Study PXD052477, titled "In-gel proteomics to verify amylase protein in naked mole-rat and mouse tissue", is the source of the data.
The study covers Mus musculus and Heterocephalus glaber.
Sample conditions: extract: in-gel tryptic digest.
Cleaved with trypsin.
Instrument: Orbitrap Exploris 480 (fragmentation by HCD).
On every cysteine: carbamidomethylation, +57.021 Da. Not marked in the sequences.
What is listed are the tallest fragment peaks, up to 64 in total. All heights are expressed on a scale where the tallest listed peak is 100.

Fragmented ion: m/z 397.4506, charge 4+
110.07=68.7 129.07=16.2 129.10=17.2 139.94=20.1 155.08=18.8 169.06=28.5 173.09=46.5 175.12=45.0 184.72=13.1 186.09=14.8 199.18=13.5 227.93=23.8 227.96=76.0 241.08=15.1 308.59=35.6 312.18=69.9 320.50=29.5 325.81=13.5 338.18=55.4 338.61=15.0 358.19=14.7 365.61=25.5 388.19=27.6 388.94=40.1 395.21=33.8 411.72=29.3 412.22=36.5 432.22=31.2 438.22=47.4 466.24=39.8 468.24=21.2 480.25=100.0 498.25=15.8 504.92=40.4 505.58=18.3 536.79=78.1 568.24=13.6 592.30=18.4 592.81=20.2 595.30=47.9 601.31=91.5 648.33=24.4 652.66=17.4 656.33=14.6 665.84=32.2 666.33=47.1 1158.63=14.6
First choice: GQAEELHRAPGEHR
Conf.: 0.99
Modified residues: none; Chemical formula: C65H103N25O22; Monoisotopic mass: 1585.7710 Da; Cleavages seen: 11 of 13; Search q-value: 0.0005; Precursor neutral mass: 1585.773 Da; Order not fixed by the main ion series: G1-Q2, G11-E12
Interpreted peaks:
- y1, 175.12
- y2, 312.18
- y4, 498.25
- y5, 595.30
- y6, 666.33
- y7^2+, 411.72
- y8^2+, 480.25
- y8^3+, 320.50
- y9^2+, 536.79
- y9^3+, 358.19
- y10^2+, 601.31
- y11^2+, 665.84
- b2, 186.09
- y6-H2O, 648.33
- y10-H2O^2+, 592.30
- y10-NH3^2+, 592.81
- b2-NH3, 169.06
- internal PG, 155.08
- imm. H, 110.07